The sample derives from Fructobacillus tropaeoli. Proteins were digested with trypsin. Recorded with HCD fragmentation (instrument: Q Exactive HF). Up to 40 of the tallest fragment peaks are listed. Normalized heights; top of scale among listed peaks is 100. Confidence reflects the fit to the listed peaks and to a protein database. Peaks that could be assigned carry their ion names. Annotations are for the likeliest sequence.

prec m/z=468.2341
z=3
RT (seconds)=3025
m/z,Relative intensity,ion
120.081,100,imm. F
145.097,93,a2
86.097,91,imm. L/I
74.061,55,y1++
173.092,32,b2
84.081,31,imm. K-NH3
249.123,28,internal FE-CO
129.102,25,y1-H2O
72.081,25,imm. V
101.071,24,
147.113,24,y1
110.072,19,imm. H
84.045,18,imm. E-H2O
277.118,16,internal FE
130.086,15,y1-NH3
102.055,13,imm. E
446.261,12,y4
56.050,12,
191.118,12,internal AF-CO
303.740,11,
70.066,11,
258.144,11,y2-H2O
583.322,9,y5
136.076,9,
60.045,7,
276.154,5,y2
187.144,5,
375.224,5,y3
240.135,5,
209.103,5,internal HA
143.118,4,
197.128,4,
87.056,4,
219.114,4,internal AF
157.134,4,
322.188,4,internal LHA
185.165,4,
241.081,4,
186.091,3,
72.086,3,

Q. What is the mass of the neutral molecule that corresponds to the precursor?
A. Taking the proton mass 1.00728 off the m/z and then multiplying by 3 gives 1401.680 Da.

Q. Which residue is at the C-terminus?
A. K, that is, lysine.

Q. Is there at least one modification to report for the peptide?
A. Modifications to report: none.

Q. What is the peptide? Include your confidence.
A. TAFEEELHAVEK
Certainty: very strong
Other candidates: none

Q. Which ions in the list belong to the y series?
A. y1, y2, y3, y4 and y5.

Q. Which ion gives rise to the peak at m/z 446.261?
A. mz=446.261; ion=y4; description=the last 4 residues (AVEK), charge 1+